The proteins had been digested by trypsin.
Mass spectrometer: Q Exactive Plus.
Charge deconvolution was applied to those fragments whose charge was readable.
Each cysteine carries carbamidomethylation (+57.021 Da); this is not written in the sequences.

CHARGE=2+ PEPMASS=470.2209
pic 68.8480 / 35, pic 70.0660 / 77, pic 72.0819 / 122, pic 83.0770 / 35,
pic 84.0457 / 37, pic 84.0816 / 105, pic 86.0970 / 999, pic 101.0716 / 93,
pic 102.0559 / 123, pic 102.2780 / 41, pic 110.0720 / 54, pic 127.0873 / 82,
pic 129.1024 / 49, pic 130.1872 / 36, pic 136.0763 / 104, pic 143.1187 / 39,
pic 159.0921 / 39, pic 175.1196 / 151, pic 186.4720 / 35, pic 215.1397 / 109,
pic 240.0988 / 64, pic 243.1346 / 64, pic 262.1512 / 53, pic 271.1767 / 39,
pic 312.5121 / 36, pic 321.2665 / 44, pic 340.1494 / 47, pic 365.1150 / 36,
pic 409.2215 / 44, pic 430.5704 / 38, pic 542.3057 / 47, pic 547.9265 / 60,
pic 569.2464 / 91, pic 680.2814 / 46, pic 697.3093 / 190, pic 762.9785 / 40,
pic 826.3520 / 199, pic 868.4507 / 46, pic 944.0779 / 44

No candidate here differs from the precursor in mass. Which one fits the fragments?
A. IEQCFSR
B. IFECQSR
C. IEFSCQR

A.

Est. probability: 0.99
Annotated peaks:
84.0457 → imm E-H2O
86.0970 → imm L/I
101.0716 → imm Q
102.0559 → imm E
175.1196 → y1
215.1397 → a2
243.1346 → b2
262.1512 → y2
340.1494 → y5-H2O++
409.2215 → y3
569.2464 → y4
680.2814 → y5-NH3
697.3093 → y5
826.3520 → y6